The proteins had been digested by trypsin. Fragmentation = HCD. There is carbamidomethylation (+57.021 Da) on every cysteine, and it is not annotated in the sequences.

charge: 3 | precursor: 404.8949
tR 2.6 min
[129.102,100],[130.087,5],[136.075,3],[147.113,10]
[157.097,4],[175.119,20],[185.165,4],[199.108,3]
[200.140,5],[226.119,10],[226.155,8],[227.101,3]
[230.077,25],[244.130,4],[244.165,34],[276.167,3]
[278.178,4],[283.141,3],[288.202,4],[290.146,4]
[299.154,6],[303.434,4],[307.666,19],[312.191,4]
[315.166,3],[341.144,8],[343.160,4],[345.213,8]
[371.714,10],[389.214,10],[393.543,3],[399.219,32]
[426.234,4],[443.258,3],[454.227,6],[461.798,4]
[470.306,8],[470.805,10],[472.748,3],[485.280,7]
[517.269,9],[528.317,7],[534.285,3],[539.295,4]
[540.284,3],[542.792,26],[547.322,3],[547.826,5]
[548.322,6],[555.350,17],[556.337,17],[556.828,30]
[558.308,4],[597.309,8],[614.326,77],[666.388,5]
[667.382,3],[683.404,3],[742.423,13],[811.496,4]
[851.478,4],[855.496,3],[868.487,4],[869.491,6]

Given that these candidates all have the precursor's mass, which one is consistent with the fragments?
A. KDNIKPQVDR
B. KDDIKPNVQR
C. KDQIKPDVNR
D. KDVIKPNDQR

A, that is, KDNIKPQVDR.

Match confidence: very high
Assignments: y1 (175.119); y2 (290.146); y3 (389.214); y4 (517.269); y5 (614.326); y5++ (307.666); y6 (742.423); y6++ (371.714); y7 (855.496); y8++ (485.280); y9++ (542.792); b2 (244.130); y5-NH3++ (299.154); b2-H2O (226.119); b2-NH3 (227.101); b3-NH3 (341.144); b4-NH3 (454.227); precursor-NH3+++ (399.219); internal KP (226.155); internal DN (230.077); internal DNI (343.160)
Probable second peptide in the scan: VGDKKQPLTPK, charge 3, m/z 404.24; its peaks: y1 (147.113); b2 (157.097); y2 (244.165); y3 (345.213); b5 (528.317); y5 (555.350); y6 (683.404)